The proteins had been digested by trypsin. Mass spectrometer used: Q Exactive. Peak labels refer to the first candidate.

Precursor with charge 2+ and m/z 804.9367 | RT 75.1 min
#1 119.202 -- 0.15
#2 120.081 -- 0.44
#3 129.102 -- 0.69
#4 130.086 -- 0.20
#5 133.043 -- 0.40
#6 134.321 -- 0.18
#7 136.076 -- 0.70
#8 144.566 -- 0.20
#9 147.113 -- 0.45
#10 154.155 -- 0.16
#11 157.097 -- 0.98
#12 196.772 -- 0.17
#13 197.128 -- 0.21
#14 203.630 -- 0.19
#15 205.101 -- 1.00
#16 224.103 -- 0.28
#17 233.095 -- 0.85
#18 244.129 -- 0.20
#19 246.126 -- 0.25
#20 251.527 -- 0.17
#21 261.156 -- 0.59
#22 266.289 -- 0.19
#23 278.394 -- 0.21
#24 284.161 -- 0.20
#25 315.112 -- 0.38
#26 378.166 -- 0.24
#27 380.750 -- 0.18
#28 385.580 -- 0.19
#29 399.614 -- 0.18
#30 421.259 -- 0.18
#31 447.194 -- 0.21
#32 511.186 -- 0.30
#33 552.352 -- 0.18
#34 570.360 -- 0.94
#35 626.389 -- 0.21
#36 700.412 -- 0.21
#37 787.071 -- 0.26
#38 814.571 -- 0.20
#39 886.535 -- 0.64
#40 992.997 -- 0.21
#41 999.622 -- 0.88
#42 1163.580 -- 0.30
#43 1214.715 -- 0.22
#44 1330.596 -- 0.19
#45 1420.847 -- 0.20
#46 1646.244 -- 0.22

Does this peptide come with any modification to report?
No reportable modification.

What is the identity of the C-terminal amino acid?
Lysine, written K.

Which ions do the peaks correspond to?
147.113 (y1 +K), 261.156 (y2 +N), 570.360 (y5 +PVL), 886.535 (y8 +STK), 999.622 (y9 +L), 233.095 (b2 +TM), 511.186 (b4 +YD), 129.102 (y1-H2O), 130.086 (y1-NH3), 244.129 (y2-NH3), 205.101 (a2), 197.128 (int. PV), 378.166 (int. YDV), 136.076 (imm(Y))

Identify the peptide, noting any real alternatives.
* TMYDVLSTKPVLNK: 0.99